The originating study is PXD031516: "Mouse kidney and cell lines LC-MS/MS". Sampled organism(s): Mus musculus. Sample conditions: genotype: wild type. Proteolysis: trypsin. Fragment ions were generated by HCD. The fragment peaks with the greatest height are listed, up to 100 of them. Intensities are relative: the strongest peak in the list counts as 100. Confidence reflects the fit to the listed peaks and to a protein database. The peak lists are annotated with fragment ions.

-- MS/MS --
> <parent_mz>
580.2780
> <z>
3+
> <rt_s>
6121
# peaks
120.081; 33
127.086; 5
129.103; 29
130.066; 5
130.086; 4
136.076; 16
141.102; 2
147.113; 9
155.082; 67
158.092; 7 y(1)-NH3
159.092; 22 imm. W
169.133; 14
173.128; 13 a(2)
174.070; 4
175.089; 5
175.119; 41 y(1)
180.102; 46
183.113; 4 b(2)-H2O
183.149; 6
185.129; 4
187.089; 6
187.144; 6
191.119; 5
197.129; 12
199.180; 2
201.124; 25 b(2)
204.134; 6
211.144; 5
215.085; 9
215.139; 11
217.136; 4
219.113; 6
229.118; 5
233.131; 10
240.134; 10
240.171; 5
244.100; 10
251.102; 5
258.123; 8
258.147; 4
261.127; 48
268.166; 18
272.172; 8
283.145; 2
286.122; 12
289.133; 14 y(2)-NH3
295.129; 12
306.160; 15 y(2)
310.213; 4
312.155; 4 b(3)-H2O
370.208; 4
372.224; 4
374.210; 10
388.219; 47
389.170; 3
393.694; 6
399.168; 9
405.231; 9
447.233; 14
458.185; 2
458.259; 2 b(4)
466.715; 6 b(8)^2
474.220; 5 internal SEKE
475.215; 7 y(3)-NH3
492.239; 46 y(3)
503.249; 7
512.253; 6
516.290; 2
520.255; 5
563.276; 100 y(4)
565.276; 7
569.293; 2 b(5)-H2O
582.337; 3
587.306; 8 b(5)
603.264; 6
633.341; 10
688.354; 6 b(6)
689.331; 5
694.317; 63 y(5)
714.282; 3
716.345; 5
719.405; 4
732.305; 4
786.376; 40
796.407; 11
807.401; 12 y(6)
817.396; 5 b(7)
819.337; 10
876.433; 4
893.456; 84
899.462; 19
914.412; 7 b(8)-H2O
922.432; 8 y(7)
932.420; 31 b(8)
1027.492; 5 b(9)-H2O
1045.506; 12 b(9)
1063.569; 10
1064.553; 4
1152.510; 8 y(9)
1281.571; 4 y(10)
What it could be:
- LSEKETEDLMAWMR: 0.99
Formula: C74H119N19O25S2
Precursor error: +3.2 ppm
Intensity explained: 37%
Bonds covered: 11 of 13
Protein: Heat shock protein 75 kDa, mitochondrial (Trap1, Q9CQN1)
Residues: 576-589